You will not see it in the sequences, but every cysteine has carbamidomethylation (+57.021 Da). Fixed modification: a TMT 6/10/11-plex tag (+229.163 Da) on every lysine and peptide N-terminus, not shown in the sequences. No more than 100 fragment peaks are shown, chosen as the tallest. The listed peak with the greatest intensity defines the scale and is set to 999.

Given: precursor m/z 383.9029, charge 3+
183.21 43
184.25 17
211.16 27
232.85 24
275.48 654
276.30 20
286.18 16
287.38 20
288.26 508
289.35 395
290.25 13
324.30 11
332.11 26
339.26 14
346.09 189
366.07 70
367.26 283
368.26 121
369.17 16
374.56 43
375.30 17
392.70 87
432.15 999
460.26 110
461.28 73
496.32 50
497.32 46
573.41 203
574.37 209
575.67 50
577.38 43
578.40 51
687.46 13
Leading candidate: HPLLGDLR, 99%
Formula: C49[13C]4H89N14[15N]O13; Monoisotopic mass: 1148.6869 Da; Precursor mass error: -0.0 ppm; Explained intensity: 56%; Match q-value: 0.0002; Taxon: Homo sapiens; Precursor neutral mass: 1148.687 Da; Residues whose order the peaks leave open: L7-R8
Assigned peaks:
- b2^2+, 232.85
- y5^2+, 287.38
- y2, 288.26
- b4^2+, 346.09
- b1, 367.26
- b5^2+, 374.56
- y7^2+, 392.70
- b6^2+, 432.15
- y4, 460.26
- y5, 573.41
- b3, 577.38

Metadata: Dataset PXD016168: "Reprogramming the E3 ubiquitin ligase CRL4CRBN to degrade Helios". Taxon: Homo sapiens. Conditions of this sample: run type: fraction series; strain: Jurkat; material: cells; health: T-cell acute lymphoblastic leukemia cell line; time: 4 hours; tmt channels: vehicle (DMSO) x3, ALV1 1 µM, ALV2 1 µM; fraction: 23. Cleaved with trypsin. The instrument in this experiment was Orbitrap Fusion Lumos; ions were fragmented by CID. Fragment masses are of low resolution, good to about 0.5 m/z.